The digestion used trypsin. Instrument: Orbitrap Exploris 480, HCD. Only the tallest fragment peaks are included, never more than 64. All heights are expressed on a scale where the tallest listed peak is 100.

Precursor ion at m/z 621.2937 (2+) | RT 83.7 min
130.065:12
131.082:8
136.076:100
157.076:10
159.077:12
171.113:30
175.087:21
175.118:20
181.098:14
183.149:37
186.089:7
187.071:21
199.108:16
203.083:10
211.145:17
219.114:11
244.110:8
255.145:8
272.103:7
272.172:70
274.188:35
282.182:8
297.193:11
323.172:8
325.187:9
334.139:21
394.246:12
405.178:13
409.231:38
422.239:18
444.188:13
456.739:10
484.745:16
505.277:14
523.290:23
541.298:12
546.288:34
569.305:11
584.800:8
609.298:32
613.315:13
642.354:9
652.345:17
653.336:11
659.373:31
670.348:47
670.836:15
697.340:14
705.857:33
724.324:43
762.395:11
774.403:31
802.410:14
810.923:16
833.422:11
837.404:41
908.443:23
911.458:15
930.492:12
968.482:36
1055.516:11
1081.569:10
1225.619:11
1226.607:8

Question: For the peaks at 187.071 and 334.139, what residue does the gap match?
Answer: A difference of 147.068 is observed; it matches phenylalanine (F), residue mass 147.068.

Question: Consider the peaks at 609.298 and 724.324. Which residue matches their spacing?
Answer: The residue matching the gap of 115.026 is aspartate (D), residue mass 115.027.

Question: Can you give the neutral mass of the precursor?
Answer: Computed: 1240.573 Da. Method: (m/z − 1.00728) × 2.

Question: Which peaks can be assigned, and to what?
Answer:
y1	175.118
y2	274.188
y5	609.298
y6	724.324
y7	837.404
y8	908.443
y9	1055.516
b2	187.071
b3	334.139
b4	405.178
a2	159.077
imm. Y	136.076

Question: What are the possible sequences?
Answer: {"GEFAIDGYDVR": "99%"}

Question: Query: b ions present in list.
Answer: b2, b3 and b4.